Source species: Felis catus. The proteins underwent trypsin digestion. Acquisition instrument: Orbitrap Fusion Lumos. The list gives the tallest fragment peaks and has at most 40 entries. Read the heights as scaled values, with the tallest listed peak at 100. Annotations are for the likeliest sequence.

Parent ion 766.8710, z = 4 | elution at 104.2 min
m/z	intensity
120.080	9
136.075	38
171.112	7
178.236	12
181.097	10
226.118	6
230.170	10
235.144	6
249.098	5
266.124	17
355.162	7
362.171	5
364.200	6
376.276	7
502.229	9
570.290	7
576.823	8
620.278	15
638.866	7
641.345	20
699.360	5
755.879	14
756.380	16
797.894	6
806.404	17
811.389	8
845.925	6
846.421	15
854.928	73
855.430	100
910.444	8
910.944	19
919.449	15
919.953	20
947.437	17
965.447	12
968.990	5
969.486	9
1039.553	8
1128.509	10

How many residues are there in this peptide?
23 amino acid residues.

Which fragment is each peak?
m/z 376.276: y1
m/z 1039.553: y6
m/z 576.823: y7²⁺
m/z 641.345: y8²⁺
m/z 755.879: y10²⁺
m/z 806.404: y11²⁺
m/z 854.928: y12²⁺
m/z 570.290: y12³⁺
m/z 919.449: y13²⁺
m/z 968.990: y14²⁺
m/z 266.124: b2
m/z 620.278: b5
m/z 965.447: b8
m/z 1128.509: b9
m/z 797.894: y11-NH3²⁺
m/z 845.925: y12-H2O²⁺
m/z 846.421: y12-NH3²⁺
m/z 910.444: y13-H2O²⁺
m/z 910.944: y13-NH3²⁺
m/z 249.098: b2-NH3
m/z 947.437: b8-H2O
m/z 226.118: int(QP)
m/z 355.162: int(PQE)
m/z 362.171: int(PTY)
m/z 502.229: int(PQEF)
m/z 120.080: Imm-F
m/z 136.075: Imm-Y
m/z 230.170: tag ion
m/z 756.380: y10²⁺ iso1
m/z 855.430: y12²⁺ iso1
m/z 919.953: y13²⁺ iso1
m/z 969.486: y14²⁺ iso1

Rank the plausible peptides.
HQPQEFPTYVEPTNDEIC(cam)EAFRK(tmt)
Confidence in the match: very strong, 99%
Close rivals: none found

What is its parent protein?
Vitamin D-binding protein (GC, Q3MHN5, Bos taurus), residues 128 to 150 (shared; other genes: 1).

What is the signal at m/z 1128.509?
The peak at m/z 1128.509 comes from b9, that is, the first 9 residues (HQPQEFPTY), charge 1+.

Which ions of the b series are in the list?
b2, b5, b8 and b9.